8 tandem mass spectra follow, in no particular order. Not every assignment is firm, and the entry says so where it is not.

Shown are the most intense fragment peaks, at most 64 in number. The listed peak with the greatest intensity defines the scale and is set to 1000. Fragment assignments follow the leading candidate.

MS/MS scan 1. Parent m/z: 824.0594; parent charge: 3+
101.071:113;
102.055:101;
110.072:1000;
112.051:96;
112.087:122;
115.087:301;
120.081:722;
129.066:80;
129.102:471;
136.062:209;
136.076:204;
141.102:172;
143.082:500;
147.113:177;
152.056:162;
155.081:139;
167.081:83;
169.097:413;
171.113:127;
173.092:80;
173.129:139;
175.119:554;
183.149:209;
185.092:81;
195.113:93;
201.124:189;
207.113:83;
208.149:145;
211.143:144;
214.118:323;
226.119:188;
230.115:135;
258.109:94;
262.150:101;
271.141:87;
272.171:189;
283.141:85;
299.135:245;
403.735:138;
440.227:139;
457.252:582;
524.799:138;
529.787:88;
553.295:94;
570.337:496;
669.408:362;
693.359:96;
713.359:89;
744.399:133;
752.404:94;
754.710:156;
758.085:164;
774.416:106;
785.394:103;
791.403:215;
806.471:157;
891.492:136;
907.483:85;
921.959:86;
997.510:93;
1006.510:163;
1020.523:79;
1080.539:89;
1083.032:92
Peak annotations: none
Top candidate: unassigned

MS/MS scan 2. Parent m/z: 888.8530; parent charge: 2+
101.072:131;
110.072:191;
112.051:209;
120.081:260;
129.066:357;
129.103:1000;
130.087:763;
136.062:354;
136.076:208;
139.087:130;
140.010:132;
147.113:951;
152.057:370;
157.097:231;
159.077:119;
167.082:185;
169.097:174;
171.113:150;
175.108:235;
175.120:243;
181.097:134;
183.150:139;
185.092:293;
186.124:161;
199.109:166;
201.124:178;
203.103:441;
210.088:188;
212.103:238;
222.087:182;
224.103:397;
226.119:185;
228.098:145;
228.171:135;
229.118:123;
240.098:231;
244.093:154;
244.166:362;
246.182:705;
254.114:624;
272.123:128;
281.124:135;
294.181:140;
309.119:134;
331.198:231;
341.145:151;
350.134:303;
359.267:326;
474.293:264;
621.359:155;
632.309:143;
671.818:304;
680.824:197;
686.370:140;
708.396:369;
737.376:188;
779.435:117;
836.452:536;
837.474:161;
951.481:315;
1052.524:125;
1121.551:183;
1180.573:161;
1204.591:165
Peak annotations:
| m/z | ion |
|---|---|
| 147.113 | y1 +K |
| 246.182 | y2 +V |
| 359.267 | y3 +I |
| 474.293 | y4 +D |
| 621.359 | y5 +F |
| 708.396 | y6 +S |
| 779.435 | y7 +A |
| 836.452 | y8 +G |
| 951.481 | y9 +D |
| 1052.524 | y10 +T |
| 203.103 | b2 +TT |
| 129.103 | y1-H2O |
| 130.087 | y1-NH3 |
| 228.171 | y2-H2O |
| 1121.551 | y11-H3PO4 |
| 185.092 | b2-H2O |
| 272.123 | b3-H3PO4 |
| 175.108 | a2 |
| 244.093 | internal-DGA |
| 350.134 | internal-SFD |
| 120.081 | immonium F |
Top candidate: TTS(+79.97)STS(+79.97)TDGASFDIVK
Estimated probability: 40%
Runners-up: TTSS(+79.97)TS(+79.97)TDGASFDIVK (prob. 25%); TTSST(+79.97)S(+79.97)TDGASFDIVK (prob. 10%); TTS(+79.97)S(+79.97)TSTDGASFDIVK (prob. 5%)
These differ only in where the modification sits.

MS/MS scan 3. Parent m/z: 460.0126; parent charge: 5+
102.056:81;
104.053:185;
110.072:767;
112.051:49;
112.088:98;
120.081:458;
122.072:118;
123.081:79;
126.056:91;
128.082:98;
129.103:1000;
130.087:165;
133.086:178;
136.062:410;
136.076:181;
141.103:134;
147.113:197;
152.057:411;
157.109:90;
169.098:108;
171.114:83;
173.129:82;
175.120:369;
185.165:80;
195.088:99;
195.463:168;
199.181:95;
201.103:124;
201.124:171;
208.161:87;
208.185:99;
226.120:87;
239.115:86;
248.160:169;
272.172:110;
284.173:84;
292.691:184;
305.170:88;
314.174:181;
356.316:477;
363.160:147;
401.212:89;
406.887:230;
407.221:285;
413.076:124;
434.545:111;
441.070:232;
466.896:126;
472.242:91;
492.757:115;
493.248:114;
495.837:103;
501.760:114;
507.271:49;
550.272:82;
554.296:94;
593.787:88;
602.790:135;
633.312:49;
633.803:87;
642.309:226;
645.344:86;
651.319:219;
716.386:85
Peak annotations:
| m/z | ion |
|---|---|
| 175.120 | y1 +R |
| 272.172 | y2 +P |
| 292.691 | y4²⁺ +RR |
| 195.463 | y4³⁺ |
| 501.760 | y8²⁺ |
| 602.790 | y10²⁺ +SD |
| 651.319 | y11²⁺ +P |
| 434.545 | y11³⁺ |
| 466.896 | y12³⁺ +P |
| 157.109 | y1-H2O |
| 492.757 | y8-H2O²⁺ |
| 493.248 | y8-NH3²⁺ |
| 550.272 | y9-H2O²⁺ |
| 593.787 | y10-H2O²⁺ |
| 102.056 | immonium E |
| 104.053 | immonium M |
| 112.088 | immonium R-NH3 |
Top candidate: RKSMS(+79.97)MPPPSDSSEDRRPR
Estimated probability: 40%
Runners-up: RKS(+79.97)MSMPPPSDSSEDRRPR (prob. 30%); RKSMSMPPPSDS(+79.97)SEDRRPR (prob. 5%); RKSMSMPPPSDSS(+79.97)EDRRPR (prob. 5%)
These differ only in where the modification sits.

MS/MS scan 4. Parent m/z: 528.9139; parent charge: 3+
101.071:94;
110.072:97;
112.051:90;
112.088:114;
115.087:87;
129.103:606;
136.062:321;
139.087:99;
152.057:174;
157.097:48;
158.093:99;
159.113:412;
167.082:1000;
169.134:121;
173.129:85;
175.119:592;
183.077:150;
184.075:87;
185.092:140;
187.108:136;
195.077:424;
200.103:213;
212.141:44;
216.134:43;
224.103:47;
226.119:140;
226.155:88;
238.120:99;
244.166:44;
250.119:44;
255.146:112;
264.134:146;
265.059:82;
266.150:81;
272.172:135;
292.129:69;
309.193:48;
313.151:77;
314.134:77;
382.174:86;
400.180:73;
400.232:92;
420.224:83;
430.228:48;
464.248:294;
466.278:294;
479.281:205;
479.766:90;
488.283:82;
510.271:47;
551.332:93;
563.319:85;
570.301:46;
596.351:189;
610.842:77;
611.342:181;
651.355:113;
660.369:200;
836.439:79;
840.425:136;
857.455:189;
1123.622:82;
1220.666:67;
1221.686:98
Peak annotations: none
Top candidate: unassigned

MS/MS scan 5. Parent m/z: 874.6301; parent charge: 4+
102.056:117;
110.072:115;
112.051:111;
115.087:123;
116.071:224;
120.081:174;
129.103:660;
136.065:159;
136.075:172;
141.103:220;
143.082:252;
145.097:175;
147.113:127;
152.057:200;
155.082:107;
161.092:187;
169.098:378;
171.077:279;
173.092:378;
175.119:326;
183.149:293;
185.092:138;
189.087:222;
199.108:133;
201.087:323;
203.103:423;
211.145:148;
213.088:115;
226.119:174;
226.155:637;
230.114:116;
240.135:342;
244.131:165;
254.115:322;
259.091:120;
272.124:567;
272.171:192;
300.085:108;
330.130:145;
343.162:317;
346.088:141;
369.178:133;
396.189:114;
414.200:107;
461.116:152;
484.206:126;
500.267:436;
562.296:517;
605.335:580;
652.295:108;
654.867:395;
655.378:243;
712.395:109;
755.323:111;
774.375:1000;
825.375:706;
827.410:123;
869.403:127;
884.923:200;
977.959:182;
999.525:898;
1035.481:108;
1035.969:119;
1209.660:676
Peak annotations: none
Top candidate: no confident match

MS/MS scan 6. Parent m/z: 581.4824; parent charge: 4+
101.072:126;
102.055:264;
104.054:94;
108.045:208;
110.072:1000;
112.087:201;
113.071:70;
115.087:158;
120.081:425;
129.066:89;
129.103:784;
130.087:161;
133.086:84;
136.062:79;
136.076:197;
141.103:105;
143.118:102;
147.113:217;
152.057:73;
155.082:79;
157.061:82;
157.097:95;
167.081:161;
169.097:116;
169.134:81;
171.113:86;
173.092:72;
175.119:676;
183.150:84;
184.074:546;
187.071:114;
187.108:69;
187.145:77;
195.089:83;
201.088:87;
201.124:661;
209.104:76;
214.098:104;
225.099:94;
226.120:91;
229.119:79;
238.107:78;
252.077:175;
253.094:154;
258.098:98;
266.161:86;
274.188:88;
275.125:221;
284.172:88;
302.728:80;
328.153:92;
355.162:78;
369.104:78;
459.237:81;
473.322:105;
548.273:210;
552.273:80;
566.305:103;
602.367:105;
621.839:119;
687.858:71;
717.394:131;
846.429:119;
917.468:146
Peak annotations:
| m/z | ion |
|---|---|
| 175.119 | y1 +R |
| 274.188 | y2 +V |
| 473.322 | y4 +AK |
| 602.367 | y5 +E |
| 717.394 | y6 +D |
| 846.429 | y7 +E |
| 917.468 | y8 +A |
| 459.237 | y8²⁺ |
| 552.273 | y10²⁺ +GE |
| 275.125 | b2 +HH |
| 238.107 | b4²⁺ +AE |
| 328.153 | b3-H2O |
| 102.055 | immonium E |
| 110.072 | immonium H |
| 112.087 | immonium R-NH3 |
Top candidate: HHAESSSSS(+79.97)DDGEAEDEAKVR
Estimated probability: 25%
Runners-up: HHAESSS(+79.97)SSDDGEAEDEAKVR (prob. 20%); HHAESSSS(+79.97)SDDGEAEDEAKVR (prob. 20%); HHAESS(+79.97)SSSDDGEAEDEAKVR (prob. 15%)
These differ only in where the modification sits.

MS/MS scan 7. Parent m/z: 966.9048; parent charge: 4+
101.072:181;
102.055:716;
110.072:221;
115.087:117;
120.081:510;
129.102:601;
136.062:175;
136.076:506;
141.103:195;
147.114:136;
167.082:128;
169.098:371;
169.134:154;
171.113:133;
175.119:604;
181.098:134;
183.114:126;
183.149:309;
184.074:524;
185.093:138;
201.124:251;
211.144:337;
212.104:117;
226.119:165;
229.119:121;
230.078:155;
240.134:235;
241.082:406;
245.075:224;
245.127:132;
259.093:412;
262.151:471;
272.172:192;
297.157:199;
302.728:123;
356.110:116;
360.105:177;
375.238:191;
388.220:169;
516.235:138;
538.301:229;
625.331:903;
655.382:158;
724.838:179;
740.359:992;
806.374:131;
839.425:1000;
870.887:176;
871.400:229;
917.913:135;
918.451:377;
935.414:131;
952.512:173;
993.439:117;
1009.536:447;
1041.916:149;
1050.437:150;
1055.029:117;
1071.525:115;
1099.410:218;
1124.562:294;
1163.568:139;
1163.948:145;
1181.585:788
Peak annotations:
| m/z | ion |
|---|---|
| 175.119 | y1 +R |
| 262.151 | y2 +S |
| 375.238 | y3 +I |
| 538.301 | y4 +Y |
| 625.331 | y5 +S |
| 740.359 | y6 +D |
| 839.425 | y7 +V |
| 952.512 | y8 +L |
| 1009.536 | y9 +G |
| 1124.562 | y10 +D |
| 1181.585 | y11 +G |
| 388.220 | b4 |
| 655.382 | b7 +PAV |
| 1041.916 | b18²⁺ |
| 1163.948 | b20²⁺ +DE |
| 245.127 | y2-NH3 |
| 1163.568 | y11-H2O |
| 724.838 | b14-H3PO4²⁺ |
| 806.374 | b15-H3PO4²⁺ |
| 870.887 | b16-H3PO4²⁺ |
| 935.414 | b17-H3PO4²⁺ |
| 1050.437 | b19-H3PO4²⁺ |
| 141.103 | internal-AP-CO |
| 169.098 | internal-AP |
| 171.113 | internal-AV |
| 183.114 | internal-IS-H2O |
| 201.124 | internal-IS |
| 229.119 | internal-EV |
| 230.078 | internal-GDG |
| 240.134 | internal-APA |
| 241.082 | internal-EE-H2O |
| 245.075 | internal-ED |
| 259.093 | internal-EE |
| 360.105 | internal-EDD |
| 102.055 | immonium E |
| 110.072 | immonium H |
| 136.076 | immonium Y |
| 871.400 | b16-H3PO4²⁺+i |
Top candidate: KTSAPAVVDDHES(+79.97)EYEEDDEEEVGDGLVDSYISR
Estimated probability: 95%
Bonds covered: 15 of 33 | Order not shown by the fragments: K1-A4, P5-V7, V8-D18, D19-E20, E21-V23

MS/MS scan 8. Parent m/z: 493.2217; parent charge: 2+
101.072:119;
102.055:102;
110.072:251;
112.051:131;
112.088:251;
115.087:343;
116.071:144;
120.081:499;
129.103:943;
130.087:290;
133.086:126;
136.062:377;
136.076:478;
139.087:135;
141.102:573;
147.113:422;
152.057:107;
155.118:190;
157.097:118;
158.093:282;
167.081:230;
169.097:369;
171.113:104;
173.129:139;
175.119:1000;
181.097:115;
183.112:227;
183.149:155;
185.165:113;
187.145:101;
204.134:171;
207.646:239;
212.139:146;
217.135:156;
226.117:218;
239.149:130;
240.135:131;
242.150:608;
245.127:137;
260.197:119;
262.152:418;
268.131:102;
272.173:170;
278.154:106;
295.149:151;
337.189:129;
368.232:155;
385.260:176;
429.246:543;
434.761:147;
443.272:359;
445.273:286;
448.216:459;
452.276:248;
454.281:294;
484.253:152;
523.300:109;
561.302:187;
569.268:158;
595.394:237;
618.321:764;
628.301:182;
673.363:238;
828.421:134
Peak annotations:
| m/z | ion |
|---|---|
| 175.119 | y1 +R |
| 262.152 | y2 +S |
| 448.216 | y4 +GE |
| 561.302 | y5 +L |
| 618.321 | y6 +G |
| 158.093 | y1-NH3 |
| 245.127 | y2-NH3 |
| 102.055 | immonium E |
| 112.088 | immonium R-NH3 |
Top candidate: SS(+79.97)LGLGESR
Estimated probability: 60%
Runners-up: S(+79.97)SLGLGESR (prob. 35%)
These differ only in where the modification sits.

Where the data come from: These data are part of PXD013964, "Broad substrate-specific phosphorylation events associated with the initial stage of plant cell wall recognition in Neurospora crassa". The sample is from Neurospora crassa. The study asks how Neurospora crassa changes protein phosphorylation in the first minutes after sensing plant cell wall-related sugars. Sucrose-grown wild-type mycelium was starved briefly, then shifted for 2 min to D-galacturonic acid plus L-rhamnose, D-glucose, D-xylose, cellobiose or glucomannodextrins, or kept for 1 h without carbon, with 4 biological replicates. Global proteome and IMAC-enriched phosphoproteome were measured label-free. Tandem mass spectra were obtained on Q Exactive.